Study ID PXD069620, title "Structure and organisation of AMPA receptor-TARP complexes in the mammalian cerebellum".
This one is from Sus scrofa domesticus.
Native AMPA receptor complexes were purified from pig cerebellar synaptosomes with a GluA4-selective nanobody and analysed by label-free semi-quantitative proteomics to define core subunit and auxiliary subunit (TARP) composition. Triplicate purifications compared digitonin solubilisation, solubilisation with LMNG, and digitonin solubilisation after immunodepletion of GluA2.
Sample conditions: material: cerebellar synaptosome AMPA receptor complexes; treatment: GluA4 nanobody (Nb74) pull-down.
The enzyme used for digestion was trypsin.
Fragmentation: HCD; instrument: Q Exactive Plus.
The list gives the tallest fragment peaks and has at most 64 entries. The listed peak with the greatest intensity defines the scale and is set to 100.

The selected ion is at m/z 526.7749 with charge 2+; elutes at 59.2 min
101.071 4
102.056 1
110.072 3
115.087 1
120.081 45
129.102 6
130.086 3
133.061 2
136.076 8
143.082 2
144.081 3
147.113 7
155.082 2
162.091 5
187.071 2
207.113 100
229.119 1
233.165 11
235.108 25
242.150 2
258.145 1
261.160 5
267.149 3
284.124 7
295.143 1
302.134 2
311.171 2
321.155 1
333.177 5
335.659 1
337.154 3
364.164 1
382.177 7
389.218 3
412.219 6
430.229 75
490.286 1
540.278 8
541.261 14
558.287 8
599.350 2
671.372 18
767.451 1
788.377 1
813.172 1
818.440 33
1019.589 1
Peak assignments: [(147.113, "y1 +K"), (333.177, "y3 +GE"), (430.229, "y4 +P"), (558.287, "y5 +Q"), (671.372, "y6 +L"), (818.440, "y7 +F"), (235.108, "b2 +SF"), (382.177, "b3 +F"), (129.102, "y1-H2O"), (130.086, "y1-NH3"), (258.145, "y2-H2O"), (412.219, "y4-H2O"), (540.278, "y5-H2O"), (541.261, "y5-NH3"), (364.164, "b3-H2O"), (207.113, "a2"), (155.082, "int PG"), (187.071, "int GE"), (233.165, "int FL-CO"), (242.150, "int LQ"), (261.160, "int FL"), (267.149, "int FF-CO"), (284.124, "int PGE"), (295.143, "int FF"), (389.218, "int FLQ"), (101.071, "immonium Q"), (102.056, "immonium E"), (120.081, "immonium F")]
Suggested sequence: SFFLQPGEK - 99%
Monoisotopic mass: 1051.5338 Da; Matched intensity: 91%; Bond coverage: 6 of 8; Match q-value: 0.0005